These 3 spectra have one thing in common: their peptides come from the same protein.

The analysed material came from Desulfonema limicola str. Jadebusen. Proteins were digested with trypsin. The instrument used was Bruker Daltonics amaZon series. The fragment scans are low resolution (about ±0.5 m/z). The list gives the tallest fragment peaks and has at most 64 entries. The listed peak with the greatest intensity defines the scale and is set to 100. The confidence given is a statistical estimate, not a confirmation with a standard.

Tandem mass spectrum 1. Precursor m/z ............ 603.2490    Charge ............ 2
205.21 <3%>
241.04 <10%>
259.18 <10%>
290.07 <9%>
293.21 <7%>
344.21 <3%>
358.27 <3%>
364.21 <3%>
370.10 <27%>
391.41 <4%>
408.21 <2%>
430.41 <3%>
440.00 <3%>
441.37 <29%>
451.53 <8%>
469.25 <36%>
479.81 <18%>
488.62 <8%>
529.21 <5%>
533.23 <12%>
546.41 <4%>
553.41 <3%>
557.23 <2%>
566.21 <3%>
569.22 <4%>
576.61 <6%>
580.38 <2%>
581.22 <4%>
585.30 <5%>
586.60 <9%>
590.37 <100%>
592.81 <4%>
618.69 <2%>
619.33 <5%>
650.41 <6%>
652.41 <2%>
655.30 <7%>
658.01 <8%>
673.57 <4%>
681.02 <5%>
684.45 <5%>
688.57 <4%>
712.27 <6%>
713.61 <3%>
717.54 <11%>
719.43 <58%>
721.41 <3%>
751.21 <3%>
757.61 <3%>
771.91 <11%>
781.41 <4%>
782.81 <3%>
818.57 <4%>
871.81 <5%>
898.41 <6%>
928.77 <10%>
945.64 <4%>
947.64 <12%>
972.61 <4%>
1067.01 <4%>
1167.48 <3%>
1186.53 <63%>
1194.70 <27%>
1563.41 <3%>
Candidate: EEEVEGGWDR
P(correct): 0.99
Ions assigned:
205.21 <3%> [?]
241.04 <10%> [b2-18]
259.18 <10%> [b2]
290.07 <9%> [y2]
293.21 <7%> [?]
344.21 <3%> [?]
358.27 <3%> [?]
364.21 <3%> [?]
370.10 <27%> [b3-18]
391.41 <4%> [?]
408.21 <2%> [?]
430.41 <3%> [?]
440.00 <3%> [?]
441.37 <29%> [?]
451.53 <8%> [?]
469.25 <36%> [b4-18]
479.81 <18%> [?]
488.62 <8%> [?]
529.21 <5%> [?]
533.23 <12%> [y4]
546.41 <4%> [?]
553.41 <3%> [?]
557.23 <2%> [?]
566.21 <3%> [?]
569.22 <4%> [?]
576.61 <6%> [?]
580.38 <2%> [?]
581.22 <4%> [?]
585.30 <5%> [?]
586.60 <9%> [?]
590.37 <100%> [y5]
592.81 <4%> [?]
618.69 <2%> [?]
619.33 <5%> [?]
650.41 <6%> [?]
652.41 <2%> [?]
655.30 <7%> [b6-18]
658.01 <8%> [?]
673.57 <4%> [?]
681.02 <5%> [?]
684.45 <5%> [?]
688.57 <4%> [?]
712.27 <6%> [b7-18]
713.61 <3%> [?]
717.54 <11%> [?]
719.43 <58%> [y6]
721.41 <3%> [?]
751.21 <3%> [?]
757.61 <3%> [?]
771.91 <11%> [?]
781.41 <4%> [?]
782.81 <3%> [?]
818.57 <4%> [y7]
871.81 <5%> [?]
898.41 <6%> [b8-18]
928.77 <10%> [?]
945.64 <4%> [?]
947.64 <12%> [y8]
972.61 <4%> [?]
1067.01 <4%> [?]
1167.48 <3%> [?]
1186.53 <63%> [?]
1194.70 <27%> [?]
1563.41 <3%> [?]

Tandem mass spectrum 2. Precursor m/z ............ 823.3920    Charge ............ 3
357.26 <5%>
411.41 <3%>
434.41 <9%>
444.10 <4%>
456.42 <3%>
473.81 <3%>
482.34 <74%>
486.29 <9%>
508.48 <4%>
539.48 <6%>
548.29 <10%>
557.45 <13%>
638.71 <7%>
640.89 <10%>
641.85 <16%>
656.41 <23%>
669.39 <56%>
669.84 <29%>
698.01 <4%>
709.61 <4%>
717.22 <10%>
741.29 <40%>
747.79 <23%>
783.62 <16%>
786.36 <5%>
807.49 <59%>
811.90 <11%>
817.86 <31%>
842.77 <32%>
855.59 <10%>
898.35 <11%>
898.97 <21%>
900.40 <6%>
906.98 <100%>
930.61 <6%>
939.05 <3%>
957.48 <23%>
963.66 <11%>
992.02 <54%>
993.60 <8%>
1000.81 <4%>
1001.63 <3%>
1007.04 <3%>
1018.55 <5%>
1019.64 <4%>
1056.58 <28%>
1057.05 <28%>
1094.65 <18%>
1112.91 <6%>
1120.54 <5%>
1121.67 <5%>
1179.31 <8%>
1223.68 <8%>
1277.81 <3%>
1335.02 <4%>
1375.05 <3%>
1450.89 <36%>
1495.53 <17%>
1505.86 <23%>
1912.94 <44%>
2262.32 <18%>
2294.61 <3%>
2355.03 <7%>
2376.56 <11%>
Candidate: IDQEAVQAYIGGEMPPNAGAHSGR
P(correct): 0.99
Ions assigned:
357.26 <5%> [b3]
411.41 <3%> [?]
434.41 <9%> [?]
444.10 <4%> [?]
456.42 <3%> [y4]
473.81 <3%> [?]
482.34 <74%> [y10(2+)]
486.29 <9%> [b4]
508.48 <4%> [?]
539.48 <6%> [b5-18]
548.29 <10%> [?]
557.45 <13%> [b5]
638.71 <7%> [?]
640.89 <10%> [y13(2+)]
641.85 <16%> [?]
656.41 <23%> [b6]
669.39 <56%> [y14(2+)]
669.84 <29%> [?]
698.01 <4%> [?]
709.61 <4%> [?]
717.22 <10%> [y15-18(2+)]
741.29 <40%> [?]
747.79 <23%> [y22(3+)]
783.62 <16%> [?]
786.36 <5%> [?]
807.49 <59%> [y16(2+)]
811.90 <11%> [?]
817.86 <31%> [precursor-18(3+)]
842.77 <32%> [y17(2+)]
855.59 <10%> [b8]
898.35 <11%> [?]
898.97 <21%> [?]
900.40 <6%> [?]
906.98 <100%> [y18(2+)]
930.61 <6%> [?]
939.05 <3%> [?]
957.48 <23%> [?]
963.66 <11%> [y10]
992.02 <54%> [y20(2+)]
993.60 <8%> [?]
1000.81 <4%> [b9-18]
1001.63 <3%> [?]
1007.04 <3%> [b20(2+)]
1018.55 <5%> [b9]
1019.64 <4%> [b9 iso1]
1056.58 <28%> [y21(2+)]
1057.05 <28%> [?]
1094.65 <18%> [y11]
1112.91 <6%> [?]
1120.54 <5%> [y22(2+)]
1121.67 <5%> [?]
1179.31 <8%> [?]
1223.68 <8%> [y12]
1277.81 <3%> [?]
1335.02 <4%> [?]
1375.05 <3%> [?]
1450.89 <36%> [y15]
1495.53 <17%> [?]
1505.86 <23%> [b14]
1912.94 <44%> [?]
2262.32 <18%> [?]
2294.61 <3%> [?]
2355.03 <7%> [y23]
2376.56 <11%> [?]

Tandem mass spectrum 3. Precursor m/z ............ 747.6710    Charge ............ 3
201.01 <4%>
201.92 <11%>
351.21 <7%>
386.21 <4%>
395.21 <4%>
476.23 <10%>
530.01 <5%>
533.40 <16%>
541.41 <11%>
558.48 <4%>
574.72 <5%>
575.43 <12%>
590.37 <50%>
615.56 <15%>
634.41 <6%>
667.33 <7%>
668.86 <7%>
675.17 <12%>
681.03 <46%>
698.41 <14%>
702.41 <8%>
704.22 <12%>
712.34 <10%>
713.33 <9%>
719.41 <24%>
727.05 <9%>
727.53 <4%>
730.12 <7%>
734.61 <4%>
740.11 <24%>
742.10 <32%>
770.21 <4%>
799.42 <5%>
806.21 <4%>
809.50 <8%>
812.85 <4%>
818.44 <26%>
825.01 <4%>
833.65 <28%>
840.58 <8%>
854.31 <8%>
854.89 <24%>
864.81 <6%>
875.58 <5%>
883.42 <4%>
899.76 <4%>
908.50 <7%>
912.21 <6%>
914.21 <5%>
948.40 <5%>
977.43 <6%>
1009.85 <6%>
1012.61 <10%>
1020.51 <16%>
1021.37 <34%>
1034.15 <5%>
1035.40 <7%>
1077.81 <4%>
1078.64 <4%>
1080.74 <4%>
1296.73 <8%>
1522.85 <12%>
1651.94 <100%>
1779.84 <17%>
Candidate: SNPYIFWKEEEVEGGWDR
P(correct): 0.99
Ions assigned:
201.01 <4%> [?]
201.92 <11%> [b2]
351.21 <7%> [?]
386.21 <4%> [?]
395.21 <4%> [?]
476.23 <10%> [y3]
530.01 <5%> [y9-18(2+)]
533.40 <16%> [y4]
541.41 <11%> [?]
558.48 <4%> [b5-17]
574.72 <5%> [?]
575.43 <12%> [b5]
590.37 <50%> [y5]
615.56 <15%> [?]
634.41 <6%> [?]
667.33 <7%> [y11(2+)]
668.86 <7%> [?]
675.17 <12%> [?]
681.03 <46%> [y16(3+)]
698.41 <14%> [?]
702.41 <8%> [y6-17]
704.22 <12%> [b11-17(2+) or b6-18]
712.34 <10%> [b11(2+)]
713.33 <9%> [?]
719.41 <24%> [y6]
727.05 <9%> [?]
727.53 <4%> [?]
730.12 <7%> [?]
734.61 <4%> [?]
740.11 <24%> [?]
742.10 <32%> [precursor-18(3+)]
770.21 <4%> [?]
799.42 <5%> [?]
806.21 <4%> [?]
809.50 <8%> [?]
812.85 <4%> [?]
818.44 <26%> [y7]
825.01 <4%> [y13-18(2+)]
833.65 <28%> [?]
840.58 <8%> [?]
854.31 <8%> [?]
854.89 <24%> [b14(2+)]
864.81 <6%> [?]
875.58 <5%> [?]
883.42 <4%> [b15(2+)]
899.76 <4%> [?]
908.50 <7%> [b7]
912.21 <6%> [?]
914.21 <5%> [?]
948.40 <5%> [?]
977.43 <6%> [?]
1009.85 <6%> [?]
1012.61 <10%> [?]
1020.51 <16%> [y16(2+)]
1021.37 <34%> [?]
1034.15 <5%> [b17(2+)]
1035.40 <7%> [?]
1077.81 <4%> [y17(2+)]
1078.64 <4%> [?]
1080.74 <4%> [?]
1296.73 <8%> [?]
1522.85 <12%> [b12]
1651.94 <100%> [b13]
1779.84 <17%> [y14]

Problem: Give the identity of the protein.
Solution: Sulfite reductase, dissimilatory-type, subunit alpha (dsrA, A0A975GFS2).

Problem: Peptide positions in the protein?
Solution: IDQEAVQAYIGGEMPPNAGAHSGR (245-268), SNPYIFWKEEEVEGGWDR (408-425), EEEVEGGWDR (416-425).

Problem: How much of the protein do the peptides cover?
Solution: They cover 42 of 436 residues (10%).